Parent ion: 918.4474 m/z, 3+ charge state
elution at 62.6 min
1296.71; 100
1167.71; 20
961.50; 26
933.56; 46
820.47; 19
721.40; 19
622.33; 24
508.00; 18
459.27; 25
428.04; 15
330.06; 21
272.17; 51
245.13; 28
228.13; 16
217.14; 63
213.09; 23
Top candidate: MLMNNLDPDVAENPHELVVYGGIGR
Confidence: 90%
Other possibilities: none
PTMs: none
Molecular formula: C119H189N33O38S2
Theoretical neutral mass: 2752.3313 Da
Error: -4.0 ppm
Intensity explained: 76%
Cleavages seen: 8 of 24
Taxon: Klebsiella pneumoniae
Stretches of unproven order: M1-L2, M3-D7, P8-N13, P14-E16, G21-R25
Interpreted peaks: y_5 at 459.27, y_6 at 622.33, y_7 at 721.40, y_8 at 820.47, y_9 at 933.56, y_12 at 1296.71, y_18^2 at 961.50, b_2 at 245.13, a_2 at 217.14, DP internal at 213.09, NL internal at 228.13

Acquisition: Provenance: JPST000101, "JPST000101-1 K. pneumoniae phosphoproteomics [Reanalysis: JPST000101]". Sample organism: Klebsiella pneumoniae. Sample details: extract: phosphopeptide enrichment. The sample was digested using trypsin. Data were collected on TripleTOF 5600.